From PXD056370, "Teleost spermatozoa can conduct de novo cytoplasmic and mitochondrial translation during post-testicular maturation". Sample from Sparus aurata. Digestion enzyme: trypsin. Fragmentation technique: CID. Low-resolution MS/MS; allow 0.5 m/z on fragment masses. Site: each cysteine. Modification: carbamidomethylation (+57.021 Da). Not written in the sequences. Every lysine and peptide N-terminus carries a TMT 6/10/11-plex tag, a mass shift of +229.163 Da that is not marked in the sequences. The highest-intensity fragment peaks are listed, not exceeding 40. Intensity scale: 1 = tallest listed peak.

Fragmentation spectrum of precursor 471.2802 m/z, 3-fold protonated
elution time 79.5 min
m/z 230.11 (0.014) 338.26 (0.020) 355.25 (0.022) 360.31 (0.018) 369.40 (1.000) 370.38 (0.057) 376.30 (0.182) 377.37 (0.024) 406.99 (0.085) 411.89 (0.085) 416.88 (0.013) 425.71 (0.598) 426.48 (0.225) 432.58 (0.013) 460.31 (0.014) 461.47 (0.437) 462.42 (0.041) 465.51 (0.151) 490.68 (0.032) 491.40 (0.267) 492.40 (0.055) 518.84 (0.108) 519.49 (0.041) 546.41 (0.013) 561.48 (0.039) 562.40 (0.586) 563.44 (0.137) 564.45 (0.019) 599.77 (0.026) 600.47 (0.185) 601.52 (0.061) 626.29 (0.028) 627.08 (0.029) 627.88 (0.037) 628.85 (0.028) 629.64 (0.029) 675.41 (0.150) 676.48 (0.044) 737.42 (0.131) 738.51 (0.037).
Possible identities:
1. AGLEHLADK (99%)
PTMs: only the fixed ones
Molecular formula: C57[13C]8H108N14[15N]2O18
Theoretical neutral mass: 1410.8237 Da
Mass error: -3.5 ppm
Intensity explained: 84%
Bond coverage: 5 of 8
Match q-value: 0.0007
Protein: Outer dynein arm docking complex subunit 3 (odad3, A0A671XJX7)
Position in protein: 404-412
Species: Sparus aurata
Precursor neutral mass: 1410.819 Da
Order taken from the database: A1-E4
Fragment ions: {"376.30": "y1", "491.40": "y2", "562.40": "y3", "675.41": "y4", "338.26": "y4^2", "406.99": "y5^2", "600.47": "b4", "737.42": "b5", "369.40": "b5^2", "425.71": "b6^2", "461.47": "b7^2", "518.84": "b8^2 or y7-H2O^2", "465.51": "parent-H2O^3", "377.37": "y1 iso1", "492.40": "y2 iso1", "563.44": "y3 iso1", "601.52": "b4 iso1", "676.48": "y4 iso1", "738.51": "b5 iso1"}